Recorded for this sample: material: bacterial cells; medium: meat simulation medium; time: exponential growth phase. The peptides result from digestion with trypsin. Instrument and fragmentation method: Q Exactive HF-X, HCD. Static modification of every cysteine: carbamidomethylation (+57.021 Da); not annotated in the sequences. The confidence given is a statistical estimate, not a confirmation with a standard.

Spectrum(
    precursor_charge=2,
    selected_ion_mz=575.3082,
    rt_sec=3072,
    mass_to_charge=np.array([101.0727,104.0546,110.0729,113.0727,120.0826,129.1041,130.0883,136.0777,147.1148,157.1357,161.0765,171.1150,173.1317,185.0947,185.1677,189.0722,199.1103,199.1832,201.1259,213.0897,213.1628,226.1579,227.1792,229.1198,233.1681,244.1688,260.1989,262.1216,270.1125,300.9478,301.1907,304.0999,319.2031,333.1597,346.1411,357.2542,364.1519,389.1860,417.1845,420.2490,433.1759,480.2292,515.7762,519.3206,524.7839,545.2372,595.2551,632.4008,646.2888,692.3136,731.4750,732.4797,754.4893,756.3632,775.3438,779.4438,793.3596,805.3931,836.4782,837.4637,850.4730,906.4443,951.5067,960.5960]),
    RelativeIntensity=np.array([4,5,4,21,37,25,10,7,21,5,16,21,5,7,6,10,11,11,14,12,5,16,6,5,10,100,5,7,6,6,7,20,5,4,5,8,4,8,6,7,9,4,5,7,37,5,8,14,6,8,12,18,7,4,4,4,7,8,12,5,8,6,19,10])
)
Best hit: TPDGFQFIPK
Match confidence: 99%
PTMs: none
Chemical formula: C55H80N12O15
Theoretical neutral mass: 1148.5866 Da
Matched intensity: 55%
Backbone bonds with an ion: 7 of 9
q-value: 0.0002
Protein: DUF72 domain-containing protein (RAK27_11230, A0AAW9JUH2)
Position in protein: 55-64
Residues the ladder does not order: G4-Q6
Ions assigned:
y1 147.1148
y2 244.1688
y3 357.2542
y7 836.4782
y8 951.5067
y9^2+ 524.7839
b2 199.1103
b6 646.2888
b7 793.3596
b8 906.4443
y1-18 129.1041
y1-17 130.0883
y2-18 226.1579
y9-18^2+ 515.7762
b7-18 775.3438
a2 171.1150
int(PD-28) 185.0947
int(PD) 213.0897
int(PDG) 270.1125
int(GFQ) 333.1597
int(GFQF) 480.2292
int(PDGFQF) 692.3136
imm(Q) 101.0727
imm(F) 120.0826
Likely also present: GMDIVIVTTAK (2+), giving b2 189.0722, b3 304.0999, y3 319.2031, b4 417.1845, y4 420.2490, y5 519.3206, y7 731.4750